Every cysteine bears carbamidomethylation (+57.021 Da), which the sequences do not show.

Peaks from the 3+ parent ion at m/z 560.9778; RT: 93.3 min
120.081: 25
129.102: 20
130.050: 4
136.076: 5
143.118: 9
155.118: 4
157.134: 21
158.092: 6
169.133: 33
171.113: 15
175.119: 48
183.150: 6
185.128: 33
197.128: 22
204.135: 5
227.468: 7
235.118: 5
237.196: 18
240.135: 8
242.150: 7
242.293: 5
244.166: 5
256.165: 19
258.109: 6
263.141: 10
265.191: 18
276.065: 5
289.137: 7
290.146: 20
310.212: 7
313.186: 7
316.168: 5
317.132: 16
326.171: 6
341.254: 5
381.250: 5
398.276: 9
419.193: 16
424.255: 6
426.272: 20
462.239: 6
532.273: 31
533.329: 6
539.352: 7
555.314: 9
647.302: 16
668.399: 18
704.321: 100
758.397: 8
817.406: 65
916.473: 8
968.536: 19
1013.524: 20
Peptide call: LAALGIEPVLGDLEDR
P(correct): 0.99
Formula: C74H125N19O25
Calculated mass: 1679.9094 Da
Share of listed intensity explained: 69%
Backbone bonds with an ion: 13 of 15
Protein match: Male sterility protein-like protein (MXAN_5469, Q1D161)
Position in protein: 40-55
Measured neutral mass: 1679.912 Da
Peak annotations: 704.321 = y6+, 817.406 = y7+, 175.119 = y1+, 185.128 = b2+, 169.133 = internal PV-CO, 532.273 = y4+, 197.128 = internal PV, 157.134 = a2+, 1013.524 = y9+, 426.272 = b5+, 290.146 = y2+, 256.165 = b3+, 668.399 = b7+, 419.193 = y3+, 647.302 = y5+, 171.113 = internal LG, 143.118 = internal LG-CO, 398.276 = a5+, 916.473 = y8+, 313.186 = internal AALG, 242.150 = internal ALG, 310.212 = internal PVL, 539.352 = b6+, 326.171 = internal EPV, 158.092 = y1-NH3+

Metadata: The sample was sourced from Myxococcus xanthus DK 1622. Experimental condition: strain: DK1622 derivative. Proteolysis: trypsin. Note that the instrument was Q Exactive.